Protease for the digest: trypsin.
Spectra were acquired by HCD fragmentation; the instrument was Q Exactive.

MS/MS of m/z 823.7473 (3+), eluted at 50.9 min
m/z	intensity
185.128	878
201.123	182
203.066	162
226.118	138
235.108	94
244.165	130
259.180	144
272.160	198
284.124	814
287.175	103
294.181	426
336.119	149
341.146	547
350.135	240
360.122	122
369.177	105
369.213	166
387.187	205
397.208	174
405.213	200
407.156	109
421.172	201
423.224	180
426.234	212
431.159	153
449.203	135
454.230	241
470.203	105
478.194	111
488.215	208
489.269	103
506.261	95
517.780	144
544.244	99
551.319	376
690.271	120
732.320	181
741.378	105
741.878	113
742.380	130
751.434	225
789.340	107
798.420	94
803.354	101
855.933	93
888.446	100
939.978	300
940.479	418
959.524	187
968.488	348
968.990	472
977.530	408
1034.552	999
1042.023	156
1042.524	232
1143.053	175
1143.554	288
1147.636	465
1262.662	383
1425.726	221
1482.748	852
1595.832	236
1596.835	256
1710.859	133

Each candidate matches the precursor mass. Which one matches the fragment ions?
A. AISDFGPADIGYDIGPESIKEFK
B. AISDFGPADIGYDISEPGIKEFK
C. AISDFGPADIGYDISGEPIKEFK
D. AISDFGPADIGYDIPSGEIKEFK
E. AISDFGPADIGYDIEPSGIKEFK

Option A. Matched b and y ions: 24 for A, 21 for B, 21 for C, 21 for D and 21 for E.

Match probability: 99%
Fragment matches: 185.128 (b2), 201.123 (IS internal), 203.066 (SD internal), 226.118 (GPA internal), 244.165 (a3), 272.160 (b3), 284.124 (PAD internal), 294.181 (y2), 336.119 (GYD internal), 341.146 (GPAD internal), 350.135 (SDF internal), 369.177 (b4-18), 387.187 (b4), 397.208 (PADI internal), 405.213 (y3-18), 407.156 (SDFG internal), 423.224 (y3), 449.203 (DIGY internal), 454.230 (PADIG internal), 489.269 (y8^2+), 517.780 (y9^2+), 551.319 (y4), 741.878 (y13^2+), 742.380 (y13^2+ isotope), 751.434 (y6), 798.420 (y14^2+), 855.933 (y15^2+), 939.978 (y17^2+), 940.479 (y17^2+ isotope), 959.524 (y8-18), 968.488 (y18^2+), 968.990 (y18^2+ isotope), 977.530 (y8), 1034.552 (y9), 1042.023 (y19^2+), 1042.524 (y19^2+ isotope), 1143.053 (y21^2+), 1143.554 (y21^2+ isotope), 1147.636 (y10), 1262.662 (y11), 1425.726 (y12), 1482.748 (y13), 1595.832 (y14), 1596.835 (y14 isotope), 1710.859 (y15)